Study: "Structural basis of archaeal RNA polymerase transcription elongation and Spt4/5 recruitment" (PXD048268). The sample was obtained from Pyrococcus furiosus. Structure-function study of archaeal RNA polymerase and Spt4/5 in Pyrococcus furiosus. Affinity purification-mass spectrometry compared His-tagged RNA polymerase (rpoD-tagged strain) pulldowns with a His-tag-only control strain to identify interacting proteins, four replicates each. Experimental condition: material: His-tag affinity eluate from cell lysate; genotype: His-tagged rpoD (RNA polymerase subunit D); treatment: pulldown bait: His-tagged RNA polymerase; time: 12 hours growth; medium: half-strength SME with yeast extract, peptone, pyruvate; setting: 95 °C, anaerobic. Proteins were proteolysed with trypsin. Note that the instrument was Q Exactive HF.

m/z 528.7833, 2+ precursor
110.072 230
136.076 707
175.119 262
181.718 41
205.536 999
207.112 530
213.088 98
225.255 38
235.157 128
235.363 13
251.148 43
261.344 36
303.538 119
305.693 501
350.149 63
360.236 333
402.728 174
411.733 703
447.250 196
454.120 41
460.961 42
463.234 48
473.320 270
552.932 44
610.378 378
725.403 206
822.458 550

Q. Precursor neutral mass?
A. 1055.552 Da [(m/z − 1.00728) × 2].

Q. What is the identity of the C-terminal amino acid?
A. Arginine, R.

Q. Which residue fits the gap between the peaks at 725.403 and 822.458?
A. Observed 97.055, residue mass 97.053, matched to proline (P).

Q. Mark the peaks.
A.
175.119  y1 +R
360.236  y3 +GK
473.320  y4 +L
610.378  y5 +H
305.693  y5^2
725.403  y6 +D
822.458  y7 +P
411.733  y7^2
447.250  y8^2 +A
402.728  y7-H2O^2
207.112  a2
213.088  int PD
251.148  int HL
350.149  int PDH
110.072  imm(H)
136.076  imm(Y)

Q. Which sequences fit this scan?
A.
  YAPDHLGKR (confidence 99%)

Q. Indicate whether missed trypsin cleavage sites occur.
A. n = 1; after K8.

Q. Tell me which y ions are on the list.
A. y1, y3, y4, y5, y6, y7 and y8.